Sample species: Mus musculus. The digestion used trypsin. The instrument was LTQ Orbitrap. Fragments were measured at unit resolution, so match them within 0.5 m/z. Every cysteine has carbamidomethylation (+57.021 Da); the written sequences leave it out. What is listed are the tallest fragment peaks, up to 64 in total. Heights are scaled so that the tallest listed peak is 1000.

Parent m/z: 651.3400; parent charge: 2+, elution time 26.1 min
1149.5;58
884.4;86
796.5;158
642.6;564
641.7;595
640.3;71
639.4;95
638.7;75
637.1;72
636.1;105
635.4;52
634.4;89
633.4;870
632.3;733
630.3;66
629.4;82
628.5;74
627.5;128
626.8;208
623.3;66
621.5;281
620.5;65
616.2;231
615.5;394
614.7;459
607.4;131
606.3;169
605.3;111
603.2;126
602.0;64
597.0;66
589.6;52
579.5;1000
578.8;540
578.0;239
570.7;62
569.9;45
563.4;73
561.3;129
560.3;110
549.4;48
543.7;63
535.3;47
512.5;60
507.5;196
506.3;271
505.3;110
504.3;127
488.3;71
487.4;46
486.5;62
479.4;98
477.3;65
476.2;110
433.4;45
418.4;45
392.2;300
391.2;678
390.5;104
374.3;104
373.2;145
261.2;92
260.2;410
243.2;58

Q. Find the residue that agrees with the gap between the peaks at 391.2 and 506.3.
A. gap=115.1; residue=aspartate (D); residue mass=115.0

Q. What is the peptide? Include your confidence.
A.
1) R(+6.02)PMDGTYGPPAK(+6.02), almost certain

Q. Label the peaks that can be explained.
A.
418.4: y4
796.5: y8
260.2: b2
391.2: b3
506.3: b4
563.4: b5
884.4: b8
1149.5: b11
621.5: y6-NH3
243.2: b2-NH3
373.2: b3-H2O
488.3: b4-H2O
535.3: a5

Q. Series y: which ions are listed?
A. y4 and y8.